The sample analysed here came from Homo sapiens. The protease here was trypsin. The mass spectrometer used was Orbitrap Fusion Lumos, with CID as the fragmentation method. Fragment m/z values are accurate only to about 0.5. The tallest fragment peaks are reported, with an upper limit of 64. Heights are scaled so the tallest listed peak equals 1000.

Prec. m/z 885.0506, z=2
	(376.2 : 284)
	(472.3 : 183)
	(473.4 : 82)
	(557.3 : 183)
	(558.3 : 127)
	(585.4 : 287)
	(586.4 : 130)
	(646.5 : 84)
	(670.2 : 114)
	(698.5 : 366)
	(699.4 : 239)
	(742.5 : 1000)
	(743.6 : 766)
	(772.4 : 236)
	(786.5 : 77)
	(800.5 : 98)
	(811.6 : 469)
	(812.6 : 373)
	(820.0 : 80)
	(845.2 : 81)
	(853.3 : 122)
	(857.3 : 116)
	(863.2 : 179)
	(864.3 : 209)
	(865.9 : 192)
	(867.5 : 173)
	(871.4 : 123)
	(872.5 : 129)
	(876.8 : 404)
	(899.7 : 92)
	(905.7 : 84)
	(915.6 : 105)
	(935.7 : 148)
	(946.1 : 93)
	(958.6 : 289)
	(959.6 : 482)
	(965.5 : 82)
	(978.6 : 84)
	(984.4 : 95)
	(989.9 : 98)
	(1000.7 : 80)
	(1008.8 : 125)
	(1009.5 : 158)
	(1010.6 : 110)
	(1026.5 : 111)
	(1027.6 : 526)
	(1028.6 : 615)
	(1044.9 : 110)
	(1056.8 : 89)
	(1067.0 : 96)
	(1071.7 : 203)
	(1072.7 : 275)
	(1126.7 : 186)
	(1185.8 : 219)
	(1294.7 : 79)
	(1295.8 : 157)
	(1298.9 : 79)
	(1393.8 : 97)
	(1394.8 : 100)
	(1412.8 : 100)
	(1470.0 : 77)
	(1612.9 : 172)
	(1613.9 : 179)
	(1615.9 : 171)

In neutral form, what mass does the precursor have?
Neutral mass = 2 × (m/z − 1.00728) = 1768.087 Da.

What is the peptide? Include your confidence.
#1 [TMT6plex]-AGNILLSEPGLVK[TMT6plex] | very high, 99%

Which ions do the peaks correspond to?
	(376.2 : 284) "y1"
	(472.3 : 183) "b3"
	(473.4 : 82) "?"
	(557.3 : 183) "a4"
	(558.3 : 127) "?"
	(585.4 : 287) "b4"
	(586.4 : 130) "b4 M+1"
	(646.5 : 84) "?"
	(670.2 : 114) "?"
	(698.5 : 366) "b5"
	(699.4 : 239) "?"
	(742.5 : 1000) "y5"
	(743.6 : 766) "?"
	(772.4 : 236) "?"
	(786.5 : 77) "?"
	(800.5 : 98) "?"
	(811.6 : 469) "b6"
	(812.6 : 373) "?"
	(820.0 : 80) "?"
	(845.2 : 81) "?"
	(853.3 : 122) "?"
	(857.3 : 116) "?"
	(863.2 : 179) "?"
	(864.3 : 209) "?"
	(865.9 : 192) "?"
	(867.5 : 173) "?"
	(871.4 : 123) "?"
	(872.5 : 129) "?"
	(876.8 : 404) "?"
	(899.7 : 92) "?"
	(905.7 : 84) "?"
	(915.6 : 105) "?"
	(935.7 : 148) "?"
	(946.1 : 93) "?"
	(958.6 : 289) "y7"
	(959.6 : 482) "?"
	(965.5 : 82) "?"
	(978.6 : 84) "?"
	(984.4 : 95) "?"
	(989.9 : 98) "?"
	(1000.7 : 80) "?"
	(1008.8 : 125) "?"
	(1009.5 : 158) "b8-H2O"
	(1010.6 : 110) "?"
	(1026.5 : 111) "?"
	(1027.6 : 526) "b8"
	(1028.6 : 615) "?"
	(1044.9 : 110) "?"
	(1056.8 : 89) "?"
	(1067.0 : 96) "?"
	(1071.7 : 203) "y8"
	(1072.7 : 275) "?"
	(1126.7 : 186) "?"
	(1185.8 : 219) "?"
	(1294.7 : 79) "b11"
	(1295.8 : 157) "?"
	(1298.9 : 79) "?"
	(1393.8 : 97) "b12"
	(1394.8 : 100) "?"
	(1412.8 : 100) "?"
	(1470.0 : 77) "?"
	(1612.9 : 172) "?"
	(1613.9 : 179) "?"
	(1615.9 : 171) "?"

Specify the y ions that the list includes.
y1, y5, y7 and y8.

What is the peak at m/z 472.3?
That peak, m/z 472.3, is b3: the first 3 residues (AGN), charge 1+.

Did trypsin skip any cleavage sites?
No missed sites.

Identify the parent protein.
Serine/threonine-protein kinase TAO2 (TAOK2, Q9UL54), residues 154 to 166.